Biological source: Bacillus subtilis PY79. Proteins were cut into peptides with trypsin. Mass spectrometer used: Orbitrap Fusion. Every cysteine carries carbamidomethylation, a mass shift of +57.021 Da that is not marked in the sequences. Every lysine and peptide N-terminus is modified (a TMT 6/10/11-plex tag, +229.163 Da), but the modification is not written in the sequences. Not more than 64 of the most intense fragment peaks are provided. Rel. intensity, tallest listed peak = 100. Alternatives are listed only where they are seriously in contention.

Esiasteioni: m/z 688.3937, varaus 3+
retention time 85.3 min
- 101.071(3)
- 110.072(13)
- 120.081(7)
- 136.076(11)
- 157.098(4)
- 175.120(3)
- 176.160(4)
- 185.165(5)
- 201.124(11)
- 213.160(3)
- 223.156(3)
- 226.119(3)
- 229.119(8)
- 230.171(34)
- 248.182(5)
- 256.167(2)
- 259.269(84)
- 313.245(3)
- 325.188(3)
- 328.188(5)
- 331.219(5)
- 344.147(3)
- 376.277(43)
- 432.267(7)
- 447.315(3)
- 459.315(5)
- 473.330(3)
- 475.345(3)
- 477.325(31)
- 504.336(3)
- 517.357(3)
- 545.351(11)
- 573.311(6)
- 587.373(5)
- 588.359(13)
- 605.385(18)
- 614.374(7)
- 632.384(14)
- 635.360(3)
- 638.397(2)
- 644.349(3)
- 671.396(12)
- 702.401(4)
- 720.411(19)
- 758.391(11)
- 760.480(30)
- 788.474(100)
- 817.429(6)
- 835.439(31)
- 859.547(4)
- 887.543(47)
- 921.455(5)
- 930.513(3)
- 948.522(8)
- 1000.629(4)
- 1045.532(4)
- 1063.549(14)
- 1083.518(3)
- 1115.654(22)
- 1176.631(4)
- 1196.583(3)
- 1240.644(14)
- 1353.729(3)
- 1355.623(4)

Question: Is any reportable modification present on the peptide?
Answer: No modifications to list.

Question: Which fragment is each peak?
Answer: 376.277 = y1, 477.325 = y2, 605.385 = y3, 720.411 = y4, 835.439 = y5, 948.522 = y6, 1063.549 = y7, 1176.631 = y8, 331.219 = b1, 432.267 = b2, 545.351 = b3, 632.384 = b4, 788.474 = b6, 887.543 = b7, 1000.629 = b8, 1115.654 = b9, 459.315 = y2-H2O, 587.373 = y3-H2O, 588.359 = y3-NH3, 702.401 = y4-H2O, 817.429 = y5-H2O, 930.513 = y6-H2O, 1045.532 = y7-H2O, 614.374 = b4-H2O, 671.396 = b5-H2O, 517.357 = a3, 760.480 = a6, 859.547 = a7, 157.098 = int. GV, 185.165 = int. VI-CO, 201.124 = int. LS, 213.160 = int. VI, 229.119 = int. ID, 256.167 = int. GVV, 328.188 = int. VID, 344.147 = int. DID, 101.071 = immonium Q, 230.171 = cleaved tag

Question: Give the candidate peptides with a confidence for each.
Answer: TTLSGVVIDIDDQTK [very strong]

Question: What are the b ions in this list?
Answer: b1, b2, b3, b4, b6, b7, b8 and b9.

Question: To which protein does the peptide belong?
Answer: 2',3'-cyclic-nucleotide 2'-phosphodiesterase (ymdB, O31775), residues 232 to 246.

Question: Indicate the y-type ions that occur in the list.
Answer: y1, y2, y3, y4, y5, y6, y7 and y8.

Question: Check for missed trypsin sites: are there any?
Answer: Zero.